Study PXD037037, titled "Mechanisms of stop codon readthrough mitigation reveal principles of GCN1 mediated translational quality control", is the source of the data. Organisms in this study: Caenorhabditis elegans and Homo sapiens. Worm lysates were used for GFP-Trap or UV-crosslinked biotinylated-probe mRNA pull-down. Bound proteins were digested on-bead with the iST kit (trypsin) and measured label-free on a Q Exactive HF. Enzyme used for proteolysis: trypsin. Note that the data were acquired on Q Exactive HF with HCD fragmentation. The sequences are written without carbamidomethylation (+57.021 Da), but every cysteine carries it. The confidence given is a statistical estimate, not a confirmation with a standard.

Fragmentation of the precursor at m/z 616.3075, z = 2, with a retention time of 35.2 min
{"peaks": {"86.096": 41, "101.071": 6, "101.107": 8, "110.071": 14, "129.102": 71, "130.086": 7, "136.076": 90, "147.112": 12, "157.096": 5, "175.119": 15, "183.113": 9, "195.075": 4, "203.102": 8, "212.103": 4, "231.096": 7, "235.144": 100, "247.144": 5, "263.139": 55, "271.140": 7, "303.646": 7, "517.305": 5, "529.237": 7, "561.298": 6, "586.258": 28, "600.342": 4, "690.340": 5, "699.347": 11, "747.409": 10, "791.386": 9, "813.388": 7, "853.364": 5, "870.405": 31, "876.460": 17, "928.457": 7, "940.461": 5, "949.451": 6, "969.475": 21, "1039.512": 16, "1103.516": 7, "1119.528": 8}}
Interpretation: KYEFM[+15.9949]TIQR
Estimated probability: 0.99
Close rivals: none
Elemental formula: C55H86N14O16S
Precursor mass error: -5.1 ppm
Protein: Coiled-coil domain-containing protein 138 (CCDC138, Q96M89)
Taxon: Homo sapiens
Observed mass: 1230.600 Da
Order not shown by the fragments: E3-M5, T6-Q8
Peak annotations: immonium L/I at 86.096, immonium Q at 101.071, a(1) at 101.107, immonium Y at 136.076, y(1) at 175.119, y(4) at 517.305, y(7)-CH4SO at 876.460, y(7) at 940.461, b(8)-H2O at 1039.512, y(8) at 1103.516